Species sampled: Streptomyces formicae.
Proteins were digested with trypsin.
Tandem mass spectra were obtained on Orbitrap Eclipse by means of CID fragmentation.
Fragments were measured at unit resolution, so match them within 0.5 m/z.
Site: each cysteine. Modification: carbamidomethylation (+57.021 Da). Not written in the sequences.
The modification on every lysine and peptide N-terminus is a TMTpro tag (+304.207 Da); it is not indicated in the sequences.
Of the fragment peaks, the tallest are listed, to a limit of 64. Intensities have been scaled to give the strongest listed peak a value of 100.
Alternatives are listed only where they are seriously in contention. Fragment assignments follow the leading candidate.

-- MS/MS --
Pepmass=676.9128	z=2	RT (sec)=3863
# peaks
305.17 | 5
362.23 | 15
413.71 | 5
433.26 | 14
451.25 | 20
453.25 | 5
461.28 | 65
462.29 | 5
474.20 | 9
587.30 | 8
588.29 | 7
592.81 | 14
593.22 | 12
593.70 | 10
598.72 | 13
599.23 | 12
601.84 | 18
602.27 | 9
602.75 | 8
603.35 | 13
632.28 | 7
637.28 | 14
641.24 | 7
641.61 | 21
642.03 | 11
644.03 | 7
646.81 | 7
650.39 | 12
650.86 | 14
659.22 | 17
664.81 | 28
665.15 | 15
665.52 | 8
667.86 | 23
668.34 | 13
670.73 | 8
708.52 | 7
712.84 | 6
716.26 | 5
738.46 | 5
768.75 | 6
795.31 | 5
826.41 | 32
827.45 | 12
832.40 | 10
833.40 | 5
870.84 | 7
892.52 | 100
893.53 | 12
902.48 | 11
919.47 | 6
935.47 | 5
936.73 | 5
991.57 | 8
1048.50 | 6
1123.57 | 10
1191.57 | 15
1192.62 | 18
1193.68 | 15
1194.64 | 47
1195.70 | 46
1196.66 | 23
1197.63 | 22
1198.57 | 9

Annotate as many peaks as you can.
mz,ion
451.25,y1 +K
637.28,y2 +W
708.52,y3 +A
795.31,y4 +S
892.52,y5 +P
991.57,y6 +V
362.23,b1 +G
461.28,b2 +V
716.26,b5 +PSA
902.48,b6 +W
433.26,a2 or y1-H2O
667.86,precursor-H2O²⁺
462.29,b2 13C
893.53,y5 13C

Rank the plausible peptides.
GVPSAWK (99%)

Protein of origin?
Secreted protein (KY5_7200, A0A291QKX4), residues 110 to 116.